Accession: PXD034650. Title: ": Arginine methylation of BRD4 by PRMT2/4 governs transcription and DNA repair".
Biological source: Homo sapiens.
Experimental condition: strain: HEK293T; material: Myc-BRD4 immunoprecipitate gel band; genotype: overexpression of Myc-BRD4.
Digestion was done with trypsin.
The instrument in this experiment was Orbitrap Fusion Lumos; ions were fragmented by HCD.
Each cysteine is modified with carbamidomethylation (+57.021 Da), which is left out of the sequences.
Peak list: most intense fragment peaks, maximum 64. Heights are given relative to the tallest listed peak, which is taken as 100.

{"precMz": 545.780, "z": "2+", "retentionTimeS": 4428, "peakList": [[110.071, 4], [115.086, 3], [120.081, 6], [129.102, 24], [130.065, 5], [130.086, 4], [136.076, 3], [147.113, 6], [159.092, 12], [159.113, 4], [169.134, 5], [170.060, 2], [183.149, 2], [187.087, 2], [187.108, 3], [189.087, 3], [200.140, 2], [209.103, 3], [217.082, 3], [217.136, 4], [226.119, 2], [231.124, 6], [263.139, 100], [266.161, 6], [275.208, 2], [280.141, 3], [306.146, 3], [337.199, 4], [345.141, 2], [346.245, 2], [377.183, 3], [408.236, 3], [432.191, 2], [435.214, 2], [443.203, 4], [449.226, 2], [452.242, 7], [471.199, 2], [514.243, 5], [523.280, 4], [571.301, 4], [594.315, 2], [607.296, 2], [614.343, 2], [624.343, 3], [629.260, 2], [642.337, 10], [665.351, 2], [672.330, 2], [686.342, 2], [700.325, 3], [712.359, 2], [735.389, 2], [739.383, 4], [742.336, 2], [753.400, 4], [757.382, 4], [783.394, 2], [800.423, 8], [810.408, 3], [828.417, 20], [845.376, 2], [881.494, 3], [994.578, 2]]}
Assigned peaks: imm. H = 110.071, imm. F = 120.081, imm. Y = 136.076, imm. W = 159.092, int. HA = 209.103, y2 = 263.139, b2 = 266.161, int. HAA = 280.141, int. AAY = 306.146, b3 = 337.199, int. AAYA = 377.183, b4 = 408.236, int. HAAY = 443.203, b5 = 571.301, a6 = 614.343, b6 = 642.337, a7 = 800.423, b7-H2O = 810.408, b7 = 828.417
Likeliest peptide: KHAAYAWPF
Conf.: almost certain, 98%
PTMs: none
Molecular formula: C55H71N13O11
Monoisotopic mass: 1089.5396 Da
Residues the ladder does not order: K1-H2, P8-F9